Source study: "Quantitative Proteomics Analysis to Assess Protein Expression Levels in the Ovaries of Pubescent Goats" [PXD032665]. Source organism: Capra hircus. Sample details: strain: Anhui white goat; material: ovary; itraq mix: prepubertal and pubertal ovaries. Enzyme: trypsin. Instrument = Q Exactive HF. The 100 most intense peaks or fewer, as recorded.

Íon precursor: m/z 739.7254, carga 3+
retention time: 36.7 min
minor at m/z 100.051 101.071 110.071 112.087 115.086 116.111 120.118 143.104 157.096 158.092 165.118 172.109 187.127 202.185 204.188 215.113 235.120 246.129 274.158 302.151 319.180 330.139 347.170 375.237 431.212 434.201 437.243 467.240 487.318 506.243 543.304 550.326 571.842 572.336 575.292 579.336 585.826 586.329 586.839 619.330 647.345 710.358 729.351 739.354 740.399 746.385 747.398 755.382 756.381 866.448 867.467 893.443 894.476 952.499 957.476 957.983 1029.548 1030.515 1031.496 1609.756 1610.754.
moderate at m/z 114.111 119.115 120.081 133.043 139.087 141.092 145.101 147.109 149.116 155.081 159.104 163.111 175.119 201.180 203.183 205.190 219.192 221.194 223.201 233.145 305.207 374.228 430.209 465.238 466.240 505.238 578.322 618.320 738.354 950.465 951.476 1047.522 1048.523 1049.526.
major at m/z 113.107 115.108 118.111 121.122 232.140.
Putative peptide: [iTRAQ8plex]-C[Carbamidomethyl]IC[Carbamidomethyl]K[iTRAQ8plex]PGFQLASDGR
Estimated probability: 0.99
Formula: C81[13C]14H157N27[15N]2O27S2; Intensity explained: 71%; Cleavages seen: 12 of 13; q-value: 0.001
Ion assignments: 118.111: reporter ion, 121.122: reporter ion, 115.108: reporter ion, 232.140: y2, 113.107: reporter ion, 114.111: reporter ion, 119.115: reporter ion, 1048.523: y10 isotope, 1047.522: y10, 465.238: b1, 1049.526: y10 2nd isotope, 233.145: y2 isotope, 133.043: immonium C(cam), 578.322: b2, 618.320: y6, 505.238: y5, 175.119: y1, 466.240: b1 isotope, 951.476: y9 isotope, 950.465: y9, 430.209: int(PGFQ), 116.111: reporter ion, 158.092: y1-NH3, 437.243: a1, 586.329: b4^2+ isotope, 746.385: y7, 215.113: y2-NH3, 585.826: b4^2+, 112.087: immonium R-NH3, 431.212: int(PGFQ) isotope, 434.201: y4, 1030.515: y10-NH3, 550.326: a2, 893.443: y8, 506.243: y5 isotope, 729.351: y7-NH3, 710.358: a3, 330.139: y3-NH3, 101.071: immonium Q, 302.151: int(PGF), 347.170: y3, 467.240: b1 2nd isotope, 120.118: reporter ion